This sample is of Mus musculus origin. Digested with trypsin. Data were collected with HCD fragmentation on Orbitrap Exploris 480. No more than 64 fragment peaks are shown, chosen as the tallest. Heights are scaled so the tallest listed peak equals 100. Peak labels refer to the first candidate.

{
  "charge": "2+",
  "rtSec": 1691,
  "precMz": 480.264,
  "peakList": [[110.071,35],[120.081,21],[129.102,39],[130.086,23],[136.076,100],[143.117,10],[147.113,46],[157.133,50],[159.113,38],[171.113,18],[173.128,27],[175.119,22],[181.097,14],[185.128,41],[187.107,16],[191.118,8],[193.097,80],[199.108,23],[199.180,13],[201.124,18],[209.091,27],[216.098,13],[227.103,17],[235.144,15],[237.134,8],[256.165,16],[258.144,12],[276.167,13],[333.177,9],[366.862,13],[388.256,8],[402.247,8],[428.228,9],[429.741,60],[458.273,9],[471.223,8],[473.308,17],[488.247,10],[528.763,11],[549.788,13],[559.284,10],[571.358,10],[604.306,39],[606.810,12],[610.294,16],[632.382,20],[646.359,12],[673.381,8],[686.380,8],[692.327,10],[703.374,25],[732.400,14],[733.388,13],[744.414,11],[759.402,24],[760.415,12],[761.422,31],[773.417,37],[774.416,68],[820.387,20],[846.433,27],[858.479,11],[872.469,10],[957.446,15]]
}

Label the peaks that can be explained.
ion	m/z
y1	147.113
y3	388.256
y5	632.382
y6	761.422
y7	858.479
y7 2+	429.741
b2	199.108
y1-H2O	129.102
y1-NH3	130.086
y2-NH3	258.144
b2-H2O	181.097
a2	171.113

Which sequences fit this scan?
TPEMIIQK
Probability correct: 90%